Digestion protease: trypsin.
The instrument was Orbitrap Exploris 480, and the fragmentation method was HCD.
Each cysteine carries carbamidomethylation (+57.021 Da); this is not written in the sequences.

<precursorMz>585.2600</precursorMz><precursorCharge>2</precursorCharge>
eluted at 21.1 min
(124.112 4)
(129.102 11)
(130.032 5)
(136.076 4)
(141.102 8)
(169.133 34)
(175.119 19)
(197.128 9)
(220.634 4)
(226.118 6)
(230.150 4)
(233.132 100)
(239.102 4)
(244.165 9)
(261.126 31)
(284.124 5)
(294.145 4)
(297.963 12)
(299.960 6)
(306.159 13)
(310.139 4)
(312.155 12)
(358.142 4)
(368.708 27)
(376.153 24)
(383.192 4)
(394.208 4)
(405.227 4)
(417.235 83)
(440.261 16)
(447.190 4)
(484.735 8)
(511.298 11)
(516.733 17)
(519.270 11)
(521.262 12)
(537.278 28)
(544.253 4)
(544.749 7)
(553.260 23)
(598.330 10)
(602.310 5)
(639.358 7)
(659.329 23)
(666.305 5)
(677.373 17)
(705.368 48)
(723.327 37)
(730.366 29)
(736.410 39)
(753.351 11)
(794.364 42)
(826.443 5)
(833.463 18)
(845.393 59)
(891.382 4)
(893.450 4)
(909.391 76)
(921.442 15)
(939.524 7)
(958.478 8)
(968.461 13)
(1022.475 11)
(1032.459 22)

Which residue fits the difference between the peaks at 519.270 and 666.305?
The two peaks differ by 147.035; this matches methionine (M) with oxidation, residue mass 147.035.

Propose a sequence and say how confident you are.
M(+15.99)LDAGM(+15.99)NVMR
ID confidence: 99%

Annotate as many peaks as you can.
* 175.119 = y1
* 197.128 = b2-64
* 233.132 = a2
* 261.126 = b2
* 306.159 = y2
* 312.155 = b3-64
* 358.142 = b3-18
* 376.153 = b3
* 383.192 = b4-64
* 405.227 = y3
* 447.190 = b4
* 519.270 = y4
* 553.260 = precursor-64^2
* 602.310 = y5-64
* 659.329 = y6-64
* 666.305 = y5
* 723.327 = y6
* 730.366 = y7-64
* 794.364 = y7
* 845.393 = y8-64
* 891.382 = y8-18
* 909.391 = y8
* 958.478 = y9-64
* 1022.475 = y9

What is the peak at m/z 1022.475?
The peak at m/z 1022.475 comes from y9, that is, the last 9 residues (LDAGMNVMR), charge 1+.

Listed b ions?
b2, b3 and b4.